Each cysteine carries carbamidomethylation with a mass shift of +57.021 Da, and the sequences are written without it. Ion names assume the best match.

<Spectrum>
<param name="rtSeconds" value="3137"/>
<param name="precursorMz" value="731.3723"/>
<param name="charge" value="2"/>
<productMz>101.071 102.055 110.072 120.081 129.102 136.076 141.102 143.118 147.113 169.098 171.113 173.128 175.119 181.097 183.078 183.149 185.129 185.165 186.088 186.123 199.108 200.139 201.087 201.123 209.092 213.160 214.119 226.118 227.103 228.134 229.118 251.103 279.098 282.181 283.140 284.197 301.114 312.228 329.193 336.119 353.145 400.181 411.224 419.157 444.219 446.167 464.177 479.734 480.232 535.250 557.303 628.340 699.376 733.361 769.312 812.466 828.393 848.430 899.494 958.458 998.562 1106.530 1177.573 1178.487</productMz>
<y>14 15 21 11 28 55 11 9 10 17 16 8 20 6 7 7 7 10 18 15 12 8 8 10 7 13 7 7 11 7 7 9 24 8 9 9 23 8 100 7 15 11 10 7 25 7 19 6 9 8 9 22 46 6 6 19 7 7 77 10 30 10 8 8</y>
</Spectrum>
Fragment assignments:
- Imm-Q, 101.071
- Imm-Y, 136.076
- internal SI-28, 173.128
- y_1, 175.119
- internal IA, 185.129
- internal GQ, 186.088
- internal QV-28, 200.139
- internal SI, 201.123
- internal QV, 228.134
- internal LN(deam), 229.118
- a_2, 251.103
- b_2, 279.098
- internal DGQ, 301.114
- y_3, 329.193
- b_3, 336.119
- internal DGQV, 400.181
- y_4, 444.219
- b_4-18, 446.167
- b_4, 464.177
- y_5, 557.303
- y_6, 628.340
- y_7, 699.376
- y_8, 812.466
- y_9, 899.494
- y_10, 998.562
Match: YDGQVSIAALN(deam)GPR (99%)
Molecular formula: C63H100N18O22
Explained intensity: 60%
Cleavages seen: 11 of 13
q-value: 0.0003
Source protein: Polyketide synthase (MXAN_4292, Q1D4F6)
Species: Myxococcus xanthus

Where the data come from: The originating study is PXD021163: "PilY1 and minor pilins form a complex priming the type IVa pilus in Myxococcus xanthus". The sample material stems from Myxococcus xanthus DK 1622. Experimental condition: strain: DK1622 derivative. Proteolysis: trypsin. The measurements were made on Q Exactive.